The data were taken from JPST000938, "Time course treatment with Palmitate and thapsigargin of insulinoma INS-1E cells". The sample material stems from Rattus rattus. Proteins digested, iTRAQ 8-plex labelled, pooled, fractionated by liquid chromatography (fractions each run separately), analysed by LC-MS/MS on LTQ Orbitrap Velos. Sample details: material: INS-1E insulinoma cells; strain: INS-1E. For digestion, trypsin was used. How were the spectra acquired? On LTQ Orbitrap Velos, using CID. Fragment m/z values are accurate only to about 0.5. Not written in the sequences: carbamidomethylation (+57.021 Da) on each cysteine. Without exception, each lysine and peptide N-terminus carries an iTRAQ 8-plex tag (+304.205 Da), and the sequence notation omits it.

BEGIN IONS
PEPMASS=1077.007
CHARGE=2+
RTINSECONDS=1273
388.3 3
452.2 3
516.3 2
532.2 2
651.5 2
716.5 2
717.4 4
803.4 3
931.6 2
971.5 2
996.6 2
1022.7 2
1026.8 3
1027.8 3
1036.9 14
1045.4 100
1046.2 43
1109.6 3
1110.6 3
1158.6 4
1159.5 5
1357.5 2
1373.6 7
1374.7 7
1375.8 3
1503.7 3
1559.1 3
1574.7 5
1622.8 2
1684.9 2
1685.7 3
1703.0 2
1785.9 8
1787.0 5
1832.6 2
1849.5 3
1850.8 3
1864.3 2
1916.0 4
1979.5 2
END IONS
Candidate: M[Oxidation]QAESQNPTNAELEDR
Reliability: probable
Modifications: oxidation on M1; Chemical formula: C79[13C]7H141N26[15N]O35S; Matched intensity: 10%; Backbone bonds with an ion: 6 of 15; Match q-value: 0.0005; Observed mass: 2151.999 Da
Annotated peaks:
| m/z | ion |
|---|---|
| 532.2 | y4 |
| 1158.6 | y10 |
| 1373.6 | y12 |
| 452.2 | b1 |
| 651.5 | b3 |
| 1109.6 | b7 |
| 1374.7 | y12 isotope |